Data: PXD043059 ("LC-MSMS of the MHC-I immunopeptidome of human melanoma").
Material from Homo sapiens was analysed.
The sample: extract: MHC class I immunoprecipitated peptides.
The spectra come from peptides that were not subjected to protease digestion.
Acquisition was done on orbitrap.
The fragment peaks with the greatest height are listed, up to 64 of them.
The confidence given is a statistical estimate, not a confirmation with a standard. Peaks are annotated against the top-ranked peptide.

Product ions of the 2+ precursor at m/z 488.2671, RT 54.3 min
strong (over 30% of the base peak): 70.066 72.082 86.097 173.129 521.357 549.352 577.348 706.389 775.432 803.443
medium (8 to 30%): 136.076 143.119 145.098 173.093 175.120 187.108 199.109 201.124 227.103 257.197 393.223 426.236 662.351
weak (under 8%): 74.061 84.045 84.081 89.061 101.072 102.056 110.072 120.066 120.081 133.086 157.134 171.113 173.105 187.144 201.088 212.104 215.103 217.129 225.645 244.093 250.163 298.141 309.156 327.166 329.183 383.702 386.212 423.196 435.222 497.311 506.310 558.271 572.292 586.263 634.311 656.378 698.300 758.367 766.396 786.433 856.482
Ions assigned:
175.120: y1
393.223: y3
506.310: y4
577.348: y5
706.389: y6
803.443: y7
173.093: b2
74.061: a1
145.098: a2
199.109: int PE-CO
201.088: int EA
227.103: int PE
298.141: int APE
70.066: immonium P
84.045: immonium E-H2O
86.097: immonium L/I
102.056: immonium E
120.081: immonium F
Best match: TAPEAIAFR [firm]
Mods: none; Formula: C44H70N12O13; Calculated mass: 974.5185 Da; Error: +1.1 ppm; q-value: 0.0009; Measured neutral mass: 974.520 Da